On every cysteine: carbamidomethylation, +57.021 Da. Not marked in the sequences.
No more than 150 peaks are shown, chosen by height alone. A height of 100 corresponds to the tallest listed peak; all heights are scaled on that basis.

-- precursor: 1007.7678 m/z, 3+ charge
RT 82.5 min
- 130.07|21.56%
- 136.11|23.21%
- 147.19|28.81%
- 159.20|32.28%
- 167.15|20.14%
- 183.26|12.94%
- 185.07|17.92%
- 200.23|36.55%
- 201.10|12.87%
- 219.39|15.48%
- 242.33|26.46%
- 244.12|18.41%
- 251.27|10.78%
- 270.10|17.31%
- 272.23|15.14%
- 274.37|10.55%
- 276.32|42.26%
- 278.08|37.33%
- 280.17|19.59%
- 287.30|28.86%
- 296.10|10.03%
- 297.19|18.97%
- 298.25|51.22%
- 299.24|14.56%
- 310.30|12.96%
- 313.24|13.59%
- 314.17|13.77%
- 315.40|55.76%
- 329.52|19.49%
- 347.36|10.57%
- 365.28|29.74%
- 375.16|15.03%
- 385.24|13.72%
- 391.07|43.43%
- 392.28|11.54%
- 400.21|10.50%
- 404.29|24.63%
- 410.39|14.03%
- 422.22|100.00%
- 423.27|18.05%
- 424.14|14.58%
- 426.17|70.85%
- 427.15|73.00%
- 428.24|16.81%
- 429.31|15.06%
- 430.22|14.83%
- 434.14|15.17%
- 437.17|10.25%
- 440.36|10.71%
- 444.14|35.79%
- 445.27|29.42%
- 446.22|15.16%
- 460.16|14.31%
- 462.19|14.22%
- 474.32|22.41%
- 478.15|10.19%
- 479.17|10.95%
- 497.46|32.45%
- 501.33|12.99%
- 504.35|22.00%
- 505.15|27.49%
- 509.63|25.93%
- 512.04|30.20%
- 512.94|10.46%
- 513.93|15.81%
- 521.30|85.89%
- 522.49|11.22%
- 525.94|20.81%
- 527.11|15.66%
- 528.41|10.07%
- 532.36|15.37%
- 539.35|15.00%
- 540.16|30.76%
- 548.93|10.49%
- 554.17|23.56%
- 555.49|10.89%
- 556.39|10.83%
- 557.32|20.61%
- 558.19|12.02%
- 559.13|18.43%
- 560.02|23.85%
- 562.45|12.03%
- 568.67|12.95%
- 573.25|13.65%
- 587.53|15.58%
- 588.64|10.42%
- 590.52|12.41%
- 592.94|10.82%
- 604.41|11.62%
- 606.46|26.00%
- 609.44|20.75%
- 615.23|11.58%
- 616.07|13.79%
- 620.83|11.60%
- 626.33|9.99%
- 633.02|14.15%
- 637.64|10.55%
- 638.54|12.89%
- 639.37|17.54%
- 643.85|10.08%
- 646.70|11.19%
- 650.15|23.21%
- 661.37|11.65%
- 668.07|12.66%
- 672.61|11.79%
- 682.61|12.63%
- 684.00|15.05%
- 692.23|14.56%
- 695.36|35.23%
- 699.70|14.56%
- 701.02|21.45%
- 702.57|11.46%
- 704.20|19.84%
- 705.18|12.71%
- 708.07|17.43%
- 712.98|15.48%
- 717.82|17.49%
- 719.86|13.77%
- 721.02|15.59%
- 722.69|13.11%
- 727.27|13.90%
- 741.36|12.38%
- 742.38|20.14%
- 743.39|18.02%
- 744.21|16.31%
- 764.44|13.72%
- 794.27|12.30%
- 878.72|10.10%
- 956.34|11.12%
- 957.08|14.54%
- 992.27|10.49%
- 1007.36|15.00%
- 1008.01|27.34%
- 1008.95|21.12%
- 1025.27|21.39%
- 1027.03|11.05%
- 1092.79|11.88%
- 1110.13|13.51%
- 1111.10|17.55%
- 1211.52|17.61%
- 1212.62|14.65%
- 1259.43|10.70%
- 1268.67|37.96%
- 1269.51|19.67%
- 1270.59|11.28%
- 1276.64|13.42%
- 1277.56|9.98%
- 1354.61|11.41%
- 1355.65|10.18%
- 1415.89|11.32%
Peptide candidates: {"QWEICDDYPSLQAM[+15.9949]GWFNNEVGSMK": "99%"}
Chemical formula: C132H189N33O43S3
Bond coverage: 11 of 24
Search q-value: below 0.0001
Precursor neutral mass: 3020.282 Da
Order not fixed by the main ion series: Q1-W2, C5-M14, W16-N18, N19-E20
Fragment assignments: y4 = 422.22; y5 = 521.30; b3-NH3 = 427.15; b3-H2O = 426.17; b2 = 315.40; b2-NH3 = 298.25; y11 = 1268.67; y2 = 278.08; b3 = 444.14; imm. W = 159.20; y3 = 365.28; y1 = 147.19; imm. Y = 136.11; b4 = 557.32; y11 M+1 = 1269.51; b2-H2O = 297.19; y4 M+1 = 423.27; y10 = 1211.52; b3-NH3 M+1 = 428.24; b4-H2O = 539.35; y10 M+1 = 1212.62; y7 = 764.44; y5 M+1 = 522.49

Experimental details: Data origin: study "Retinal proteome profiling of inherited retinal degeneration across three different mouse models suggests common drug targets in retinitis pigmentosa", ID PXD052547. Sample: Mus musculus. Protein cleavage by trypsin. Setup: Orbitrap Fusion Lumos, HCD. The fragment scans are low resolution (about ±0.5 m/z).